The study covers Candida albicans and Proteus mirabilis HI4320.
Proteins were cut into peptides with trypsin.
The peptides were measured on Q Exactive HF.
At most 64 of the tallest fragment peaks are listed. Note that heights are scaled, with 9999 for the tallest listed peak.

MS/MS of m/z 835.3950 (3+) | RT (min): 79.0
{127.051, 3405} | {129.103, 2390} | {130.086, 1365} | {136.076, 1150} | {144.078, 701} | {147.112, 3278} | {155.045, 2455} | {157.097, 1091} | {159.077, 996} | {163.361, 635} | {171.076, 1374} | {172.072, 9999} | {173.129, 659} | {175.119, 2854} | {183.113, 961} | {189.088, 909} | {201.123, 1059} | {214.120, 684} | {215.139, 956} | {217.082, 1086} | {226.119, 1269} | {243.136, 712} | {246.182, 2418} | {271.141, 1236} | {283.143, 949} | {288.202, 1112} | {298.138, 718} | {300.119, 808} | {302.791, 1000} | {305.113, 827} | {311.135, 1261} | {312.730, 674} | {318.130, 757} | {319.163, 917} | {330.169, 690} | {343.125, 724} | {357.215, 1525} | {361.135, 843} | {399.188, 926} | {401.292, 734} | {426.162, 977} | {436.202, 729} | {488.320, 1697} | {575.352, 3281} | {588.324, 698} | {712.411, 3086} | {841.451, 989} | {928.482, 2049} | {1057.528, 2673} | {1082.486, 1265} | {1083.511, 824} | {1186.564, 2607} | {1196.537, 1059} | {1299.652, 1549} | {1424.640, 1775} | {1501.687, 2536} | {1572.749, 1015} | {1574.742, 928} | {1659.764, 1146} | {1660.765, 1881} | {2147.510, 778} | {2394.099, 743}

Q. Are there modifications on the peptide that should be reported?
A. No.

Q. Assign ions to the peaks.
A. 129.103 internal VG-CO, 144.078 a2+, 155.045 b2-NH3+, 157.097 internal VG, 159.077 internal SA, 171.076 internal ST-H2O, 172.072 b2+, 173.129 internal LS-CO, 175.119 y1+, 183.113 internal LS-H2O, 189.088 internal ST, 201.123 internal LS, 214.120 internal NV, 215.139 internal EL-CO, 217.082 internal SE, 243.136 internal EL, 271.141 b3+, 288.202 y2+, 300.119 internal TSE-H2O, 311.135 b4-NH3+, 318.130 internal TSE, 361.135 internal SASD, 401.292 y3+, 488.320 y4+, 575.352 y5+, 712.411 y6+, 841.451 y7+, 928.482 y8+, 1057.528 y9+, 1186.564 y10+, 1299.652 y11+, 1572.749 y14+, 1659.764 y15+, 1660.765 y15+ 13C

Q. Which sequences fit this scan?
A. GNVGSTSELSASDLEESEHSSIIR
How sure: high, 99%

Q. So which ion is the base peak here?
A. m/z 172.072 = b2+; the first 2 residues (GN), charge 1+.

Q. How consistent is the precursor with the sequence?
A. Expected m/z 835.3964; deviation -1.7 ppm.

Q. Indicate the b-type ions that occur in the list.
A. b2 and b3.

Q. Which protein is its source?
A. Protein SirB1 N-terminal domain-containing protein (sirB1, B4EVR9, Proteus mirabilis), residues 159 to 182.